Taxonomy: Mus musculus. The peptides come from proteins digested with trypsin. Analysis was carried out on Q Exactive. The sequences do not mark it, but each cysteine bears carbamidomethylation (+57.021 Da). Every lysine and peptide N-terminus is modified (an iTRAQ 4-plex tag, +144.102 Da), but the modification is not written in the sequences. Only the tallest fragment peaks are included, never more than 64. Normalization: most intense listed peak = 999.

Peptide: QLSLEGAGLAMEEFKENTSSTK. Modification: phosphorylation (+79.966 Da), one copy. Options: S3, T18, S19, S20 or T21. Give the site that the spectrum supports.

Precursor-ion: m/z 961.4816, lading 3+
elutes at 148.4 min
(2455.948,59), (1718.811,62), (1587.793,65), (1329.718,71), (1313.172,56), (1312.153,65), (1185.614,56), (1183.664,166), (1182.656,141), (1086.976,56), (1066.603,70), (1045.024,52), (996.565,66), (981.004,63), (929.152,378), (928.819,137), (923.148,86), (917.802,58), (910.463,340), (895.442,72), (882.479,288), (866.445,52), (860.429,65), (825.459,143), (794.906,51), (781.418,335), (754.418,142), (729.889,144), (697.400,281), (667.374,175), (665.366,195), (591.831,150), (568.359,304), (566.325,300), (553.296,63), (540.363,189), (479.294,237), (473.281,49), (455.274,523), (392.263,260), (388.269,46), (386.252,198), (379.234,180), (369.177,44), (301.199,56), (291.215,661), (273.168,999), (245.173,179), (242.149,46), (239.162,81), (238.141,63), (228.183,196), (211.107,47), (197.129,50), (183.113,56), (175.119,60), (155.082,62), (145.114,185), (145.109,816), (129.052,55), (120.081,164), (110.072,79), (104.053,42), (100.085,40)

The peptide is QLS[Phospho]LEGAGLAMEEFKENTSSTK, with the modification on S3. On the basis of y9²⁺ at 665.366, y6 at 781.418 and y7 at 910.463, the site that fits is S3, not T18. Evidence: y4 at 566.325, y6 at 781.418 and y7 at 910.463. Fits S3. Does not fit S19. S3 fits y4 at 566.325, y6 at 781.418 and y7 at 910.463; the alternative, S20, fails to.

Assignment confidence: firm
Marked peaks:
mz,ion
104.053,imm(M)
120.081,imm(F)
145.109,tag ion
242.149,internal-AGL
245.173,a1
273.168,b1
291.215,y1
386.252,b2
392.263,y2
455.274,b3-H3PO4
479.294,y3
566.325,y4
568.359,b4-H3PO4
591.831,y8²⁺
665.366,y9²⁺
667.374,y5
697.400,b5-H3PO4
729.889,y10²⁺
754.418,b6-H3PO4
781.418,y6
825.459,b7-H3PO4
882.479,b8-H3PO4
895.442,y13²⁺
910.463,y7
928.819,parent-H3PO4³⁺
929.152,parent-H3PO4³⁺ isotope
1066.603,b10-H3PO4
1182.656,y8
1183.664,y8 isotope
1329.718,y9
1587.793,y11